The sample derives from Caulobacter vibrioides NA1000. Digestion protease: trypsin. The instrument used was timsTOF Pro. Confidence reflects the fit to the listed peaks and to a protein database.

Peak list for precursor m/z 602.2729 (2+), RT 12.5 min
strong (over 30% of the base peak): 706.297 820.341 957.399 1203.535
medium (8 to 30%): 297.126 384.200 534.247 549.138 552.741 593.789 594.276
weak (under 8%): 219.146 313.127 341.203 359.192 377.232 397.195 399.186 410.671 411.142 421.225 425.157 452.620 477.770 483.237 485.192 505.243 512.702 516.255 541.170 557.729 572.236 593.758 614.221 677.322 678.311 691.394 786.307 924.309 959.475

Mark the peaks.
219.146 → a2
384.200 → b3
410.671 → y7^2
534.247 → y4
552.741 → y9^2
593.758 → parent-NH3^2
706.297 → y6
820.341 → y7
957.399 → y8
1203.535 → parent

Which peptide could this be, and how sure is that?
VFHNGDEETR
Estimated confidence: confident

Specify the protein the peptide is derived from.
Lipoprotein-releasing system ATP-binding protein LolD 1 (lolD1, Q9A9P4), residues 13 to 22.

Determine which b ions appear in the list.
b3.

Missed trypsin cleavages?
Zero.

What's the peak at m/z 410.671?
It is y7^2 at m/z 410.671: the last 7 residues (NGDEETR), charge 2+.